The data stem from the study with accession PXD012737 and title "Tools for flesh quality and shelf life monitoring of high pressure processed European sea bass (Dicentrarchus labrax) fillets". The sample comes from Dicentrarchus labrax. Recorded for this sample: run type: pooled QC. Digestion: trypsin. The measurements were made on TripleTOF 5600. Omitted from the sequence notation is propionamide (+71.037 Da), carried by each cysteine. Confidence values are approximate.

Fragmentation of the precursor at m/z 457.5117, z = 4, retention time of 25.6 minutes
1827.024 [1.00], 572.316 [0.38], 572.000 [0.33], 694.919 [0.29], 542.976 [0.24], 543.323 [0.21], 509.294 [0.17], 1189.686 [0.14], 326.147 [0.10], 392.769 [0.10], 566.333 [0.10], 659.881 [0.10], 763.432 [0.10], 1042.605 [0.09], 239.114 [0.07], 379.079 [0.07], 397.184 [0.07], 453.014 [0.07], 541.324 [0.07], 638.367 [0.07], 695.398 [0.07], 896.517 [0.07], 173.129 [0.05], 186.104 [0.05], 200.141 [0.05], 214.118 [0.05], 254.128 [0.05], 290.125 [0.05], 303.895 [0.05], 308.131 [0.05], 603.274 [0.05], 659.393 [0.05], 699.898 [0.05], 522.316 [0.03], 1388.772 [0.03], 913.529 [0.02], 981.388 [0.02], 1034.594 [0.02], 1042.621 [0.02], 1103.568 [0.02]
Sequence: LSTHAKFEEILNRLR, 0.90
Modified residues: none | Formula: C81H135N25O23 | Calculated mass: 1826.0163 Da | From protein: creatine kinase (ckmb, A0A8C4FDU7) | Residues: 306-320 | Precursor neutral mass: 1826.018 Da | Stretches of unproven order: L1-S2, I10-R15
Peaks accounted for: 1827.02 (precursor); 694.92 (y11++); 542.98 (y13+++); 509.29 (y12+++); 1189.69 (y9); 326.15 (int(STH)); 392.77 (y6++); 763.43 (y12++); 1042.61 (y8); 397.18 (int(STHA)); 453.01 (precursor-H2O++++); 541.32 (y4-NH3); 638.37 (b6); 896.52 (y7-NH3); 173.13 (a2); 659.39 (y10++)